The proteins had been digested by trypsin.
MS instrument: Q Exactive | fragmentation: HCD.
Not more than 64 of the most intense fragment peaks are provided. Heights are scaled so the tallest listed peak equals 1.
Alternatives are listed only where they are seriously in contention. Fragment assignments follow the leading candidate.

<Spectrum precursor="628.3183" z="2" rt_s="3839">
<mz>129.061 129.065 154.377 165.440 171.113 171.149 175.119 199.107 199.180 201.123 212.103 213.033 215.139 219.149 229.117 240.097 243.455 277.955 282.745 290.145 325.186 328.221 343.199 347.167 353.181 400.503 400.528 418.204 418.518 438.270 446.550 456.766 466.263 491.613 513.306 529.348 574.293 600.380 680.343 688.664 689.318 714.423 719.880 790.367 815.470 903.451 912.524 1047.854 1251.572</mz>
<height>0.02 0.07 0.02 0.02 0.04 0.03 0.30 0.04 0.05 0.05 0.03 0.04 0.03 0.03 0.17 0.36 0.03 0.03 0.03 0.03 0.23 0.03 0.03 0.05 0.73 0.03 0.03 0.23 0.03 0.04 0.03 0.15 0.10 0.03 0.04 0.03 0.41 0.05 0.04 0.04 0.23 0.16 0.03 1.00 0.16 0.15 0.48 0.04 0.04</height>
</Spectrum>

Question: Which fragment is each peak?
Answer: 175.119 y1+, 290.145 y2+, 347.167 y3+, 418.204 y4+, 574.293 y6+, 689.318 y7+, 790.367 y8+, 903.451 y9+, 240.097 b2+, 353.181 b3+, 466.263 b4+, 212.103 a2+, 325.186 a3+, 438.270 a4+, 129.065 internal AG, 171.113 internal VA, 215.139 internal IT, 328.221 internal LIT

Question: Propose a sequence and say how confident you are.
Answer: [-17.0265]-QQLITDGVAGDR
Certainty: very strong, 99%
Other possibilities: -
Probable second peptide in the scan: IDLPTNAQLIR, 2+, precursor 627.36. Ions: 229.117 b2+, 529.348 y4+, 600.380 y5+, 714.423 y6+, 815.470 y7+, 912.524 y8+